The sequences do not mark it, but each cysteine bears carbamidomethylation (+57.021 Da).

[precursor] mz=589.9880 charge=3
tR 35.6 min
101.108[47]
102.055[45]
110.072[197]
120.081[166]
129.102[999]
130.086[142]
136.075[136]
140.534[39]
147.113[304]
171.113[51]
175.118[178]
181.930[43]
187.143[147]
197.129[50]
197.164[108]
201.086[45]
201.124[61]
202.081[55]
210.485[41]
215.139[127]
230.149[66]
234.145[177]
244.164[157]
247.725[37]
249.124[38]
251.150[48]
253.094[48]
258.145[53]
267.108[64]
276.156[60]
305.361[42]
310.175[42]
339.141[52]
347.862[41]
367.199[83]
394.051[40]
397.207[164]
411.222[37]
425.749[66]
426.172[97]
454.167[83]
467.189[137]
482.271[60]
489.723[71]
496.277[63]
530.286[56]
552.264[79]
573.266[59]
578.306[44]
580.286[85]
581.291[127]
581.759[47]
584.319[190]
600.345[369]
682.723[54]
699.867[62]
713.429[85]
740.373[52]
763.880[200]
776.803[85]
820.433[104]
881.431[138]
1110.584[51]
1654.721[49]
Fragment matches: 147.113 = y1 +K; 234.145 = y2 +S; 397.207 = y3 +Y; 496.277 = y4 +V; 881.431 = y8; 1110.584 = y10 +TK; 763.880 = y14²⁺; 820.433 = y15²⁺ +I; 530.286 = b10²⁺; 129.102 = y1-H2O; 130.086 = y1-NH3; 578.306 = b11-H2O²⁺; 101.108 = a1; 584.319 = parent-NH3³⁺; 102.055 = imm. E; 136.075 = imm. Y
Top candidate: KIETSVTKGDNVVYSK, probability 99%
Modifications: none; Monoisotopic mass: 1766.9414 Da; Precursor mass error: +0.4 ppm; Share of listed intensity explained: 42%; From protein: 20 kDa chaperonin, chloroplastic (AXG93_1040s1240, A0A176VF36); Protein positions: 112-127; Measured neutral mass: 1766.942 Da; Residues the ladder does not order: E3-V6, T7-K8, G9-D10, N11-V12

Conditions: Sampled organism(s): Marchantia polymorpha. Protease: trypsin. The peptide ions were fragmented by HCD; the mass spectrometer was Q Exactive Plus.